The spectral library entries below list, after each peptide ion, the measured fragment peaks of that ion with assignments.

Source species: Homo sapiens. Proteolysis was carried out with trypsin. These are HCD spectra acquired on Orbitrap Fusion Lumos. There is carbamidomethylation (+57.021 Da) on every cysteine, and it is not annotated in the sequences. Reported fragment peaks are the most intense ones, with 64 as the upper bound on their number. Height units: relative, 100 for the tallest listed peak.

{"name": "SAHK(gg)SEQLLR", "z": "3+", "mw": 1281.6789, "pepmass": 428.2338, "peaks": [
  {"mass_to_charge": 930.53, "int": 6},
  {"mass_to_charge": 874.51, "int": 4},
  {"mass_to_charge": 873.52, "int": 8},
  {"mass_to_charge": 745.42, "int": 19, "assignment": "y6"},
  {"mass_to_charge": 729.39, "int": 5},
  {"mass_to_charge": 728.40, "int": 4, "assignment": "y6-NH3"},
  {"mass_to_charge": 658.39, "int": 5, "assignment": "y5"},
  {"mass_to_charge": 645.37, "int": 3},
  {"mass_to_charge": 640.38, "int": 4, "assignment": "y5-H2O"},
  {"mass_to_charge": 624.38, "int": 4},
  {"mass_to_charge": 623.36, "int": 7},
  {"mass_to_charge": 534.30, "int": 10},
  {"mass_to_charge": 529.34, "int": 22, "assignment": "y4"},
  {"mass_to_charge": 512.32, "int": 19, "assignment": "y4-NH3"},
  {"mass_to_charge": 511.34, "int": 4},
  {"mass_to_charge": 511.26, "int": 4},
  {"mass_to_charge": 505.79, "int": 6},
  {"mass_to_charge": 455.74, "int": 4},
  {"mass_to_charge": 424.23, "int": 5},
  {"mass_to_charge": 419.67, "int": 4},
  {"mass_to_charge": 409.23, "int": 4},
  {"mass_to_charge": 401.29, "int": 32, "assignment": "y3"},
  {"mass_to_charge": 390.22, "int": 4},
  {"mass_to_charge": 388.21, "int": 4},
  {"mass_to_charge": 385.94, "int": 4},
  {"mass_to_charge": 374.54, "int": 3},
  {"mass_to_charge": 364.13, "int": 8},
  {"mass_to_charge": 359.03, "int": 100},
  {"mass_to_charge": 358.99, "int": 2},
  {"mass_to_charge": 350.86, "int": 4},
  {"mass_to_charge": 341.02, "int": 42},
  {"mass_to_charge": 339.12, "int": 3},
  {"mass_to_charge": 324.99, "int": 3},
  {"mass_to_charge": 320.70, "int": 3},
  {"mass_to_charge": 313.16, "int": 7, "assignment": "b5++"},
  {"mass_to_charge": 296.13, "int": 13, "assignment": "b3"},
  {"mass_to_charge": 295.02, "int": 3},
  {"mass_to_charge": 288.20, "int": 25, "assignment": "y2"},
  {"mass_to_charge": 284.65, "int": 4},
  {"mass_to_charge": 278.12, "int": 8, "assignment": "b3-H2O"},
  {"mass_to_charge": 275.64, "int": 3},
  {"mass_to_charge": 271.17, "int": 5, "assignment": "y2-NH3"},
  {"mass_to_charge": 266.16, "int": 6},
  {"mass_to_charge": 254.84, "int": 3},
  {"mass_to_charge": 246.13, "int": 4},
  {"mass_to_charge": 242.32, "int": 3},
  {"mass_to_charge": 241.13, "int": 4},
  {"mass_to_charge": 209.10, "int": 3},
  {"mass_to_charge": 204.13, "int": 4},
  {"mass_to_charge": 178.22, "int": 24},
  {"mass_to_charge": 175.12, "int": 27, "assignment": "y1"},
  {"mass_to_charge": 167.05, "int": 3},
  {"mass_to_charge": 159.09, "int": 2},
  {"mass_to_charge": 159.08, "int": 6, "assignment": "b2"},
  {"mass_to_charge": 155.09, "int": 3},
  {"mass_to_charge": 149.04, "int": 12},
  {"mass_to_charge": 147.11, "int": 3},
  {"mass_to_charge": 141.10, "int": 6},
  {"mass_to_charge": 136.08, "int": 4},
  {"mass_to_charge": 131.08, "int": 17, "assignment": "a2"},
  {"mass_to_charge": 130.09, "int": 3},
  {"mass_to_charge": 129.62, "int": 2},
  {"mass_to_charge": 129.10, "int": 11},
  {"mass_to_charge": 115.05, "int": 6}
]}
How sure: 0.99